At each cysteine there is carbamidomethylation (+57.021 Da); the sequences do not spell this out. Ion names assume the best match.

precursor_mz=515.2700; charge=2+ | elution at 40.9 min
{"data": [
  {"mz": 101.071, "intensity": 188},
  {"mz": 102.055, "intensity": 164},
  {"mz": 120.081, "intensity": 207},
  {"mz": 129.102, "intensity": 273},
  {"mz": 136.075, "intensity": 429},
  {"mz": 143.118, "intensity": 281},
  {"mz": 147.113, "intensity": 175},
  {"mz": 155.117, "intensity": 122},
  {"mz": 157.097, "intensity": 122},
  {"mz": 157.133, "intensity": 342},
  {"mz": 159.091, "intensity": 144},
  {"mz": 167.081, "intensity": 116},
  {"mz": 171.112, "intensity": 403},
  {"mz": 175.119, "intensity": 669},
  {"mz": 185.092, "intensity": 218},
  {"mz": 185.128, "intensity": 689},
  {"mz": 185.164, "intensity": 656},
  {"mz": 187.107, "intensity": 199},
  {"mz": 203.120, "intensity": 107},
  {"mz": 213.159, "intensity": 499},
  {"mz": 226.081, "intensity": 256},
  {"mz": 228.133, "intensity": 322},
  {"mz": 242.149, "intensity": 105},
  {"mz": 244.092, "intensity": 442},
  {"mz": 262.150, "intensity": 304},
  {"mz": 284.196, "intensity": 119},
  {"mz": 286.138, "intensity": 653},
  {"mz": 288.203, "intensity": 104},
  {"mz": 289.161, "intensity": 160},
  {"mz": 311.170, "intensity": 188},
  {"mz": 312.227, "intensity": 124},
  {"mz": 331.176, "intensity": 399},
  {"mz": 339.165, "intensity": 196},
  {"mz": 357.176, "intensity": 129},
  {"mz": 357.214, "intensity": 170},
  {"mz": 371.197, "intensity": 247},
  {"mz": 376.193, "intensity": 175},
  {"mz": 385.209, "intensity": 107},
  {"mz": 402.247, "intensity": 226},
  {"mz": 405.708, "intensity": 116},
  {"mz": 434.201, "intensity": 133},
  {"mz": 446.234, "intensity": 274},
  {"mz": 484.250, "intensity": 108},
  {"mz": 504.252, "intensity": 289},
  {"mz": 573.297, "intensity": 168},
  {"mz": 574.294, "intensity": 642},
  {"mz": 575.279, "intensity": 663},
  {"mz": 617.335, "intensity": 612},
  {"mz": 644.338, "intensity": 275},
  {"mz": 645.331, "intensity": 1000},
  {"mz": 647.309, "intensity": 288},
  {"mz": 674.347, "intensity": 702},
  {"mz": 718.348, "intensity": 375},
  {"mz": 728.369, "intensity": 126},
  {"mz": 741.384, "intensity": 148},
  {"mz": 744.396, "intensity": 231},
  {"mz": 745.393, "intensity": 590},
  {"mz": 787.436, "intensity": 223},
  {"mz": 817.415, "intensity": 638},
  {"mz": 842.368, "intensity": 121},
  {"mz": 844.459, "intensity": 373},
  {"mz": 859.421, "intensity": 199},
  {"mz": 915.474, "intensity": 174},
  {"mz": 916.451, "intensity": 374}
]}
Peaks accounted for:
  175.119 y1
  289.161 y2
  402.247 y3
  574.294 y5
  645.331 y6
  744.396 y7
  859.421 y8
  916.451 y9
  171.112 b2
  286.138 b3
  385.209 b4
  741.384 b8
  143.118 a2
  357.214 a4
  228.133 internal VAG
  244.092 internal AGD
  357.176 internal AGDI
Candidates:
#1 LGDVAGDINR, probability 99%
Modified residues: none | Precursor error: +0.4 ppm | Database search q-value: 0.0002 | Order taken from the database: G6-D7

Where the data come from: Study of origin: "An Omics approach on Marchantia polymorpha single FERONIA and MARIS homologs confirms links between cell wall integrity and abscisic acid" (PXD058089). Sample origin: Marchantia polymorpha. The digest was prepared with trypsin. Precursors were fragmented using HCD; instrument: Q Exactive Plus.